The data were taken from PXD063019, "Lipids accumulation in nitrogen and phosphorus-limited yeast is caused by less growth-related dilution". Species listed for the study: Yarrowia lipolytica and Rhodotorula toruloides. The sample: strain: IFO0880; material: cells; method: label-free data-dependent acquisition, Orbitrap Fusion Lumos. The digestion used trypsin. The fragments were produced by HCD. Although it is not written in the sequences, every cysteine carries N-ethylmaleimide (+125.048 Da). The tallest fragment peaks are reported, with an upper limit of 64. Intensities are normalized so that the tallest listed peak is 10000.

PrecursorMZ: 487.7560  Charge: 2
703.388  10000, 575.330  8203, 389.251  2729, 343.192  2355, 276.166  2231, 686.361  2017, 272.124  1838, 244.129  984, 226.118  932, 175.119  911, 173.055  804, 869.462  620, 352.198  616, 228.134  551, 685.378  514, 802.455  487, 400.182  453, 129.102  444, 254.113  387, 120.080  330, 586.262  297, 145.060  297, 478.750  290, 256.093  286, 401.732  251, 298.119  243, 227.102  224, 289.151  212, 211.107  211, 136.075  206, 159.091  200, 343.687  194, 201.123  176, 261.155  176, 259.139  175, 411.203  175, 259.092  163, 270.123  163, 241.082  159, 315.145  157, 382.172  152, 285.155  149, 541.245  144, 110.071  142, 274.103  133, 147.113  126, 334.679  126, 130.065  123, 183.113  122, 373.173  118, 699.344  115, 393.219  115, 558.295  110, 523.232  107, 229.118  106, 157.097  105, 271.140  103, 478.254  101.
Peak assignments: 175.119 (y1); 276.166 (y2); 389.251 (y3); 575.330 (y4); 703.388 (y5); 352.198 (y5++); 802.455 (y6); 401.732 (y6++); 173.055 (b2); 272.124 (b3); 400.182 (b4); 586.262 (b5); 699.344 (b6); 259.139 (y2-NH3); 685.378 (y5-H2O); 686.361 (y5-NH3); 343.192 (y5-H2O++); 343.687 (y5-NH3++); 393.219 (y6-NH3++); 254.113 (b3-H2O); 382.172 (b4-H2O); 145.060 (a2); 244.129 (a3); 478.750 (precursor-H2O++); 129.102 (internal GV-CO); 157.097 (internal GV); 228.134 (internal VQ); 285.155 (internal GVQ); 315.145 (internal QW); 159.091 (imm W)
Potential peptides:
- DGVQWLTR 0.99
Precursor mass error: -0.7 ppm
Matched intensity: 87%
Measured neutral mass: 973.497 Da
Order taken from the database: D1-G2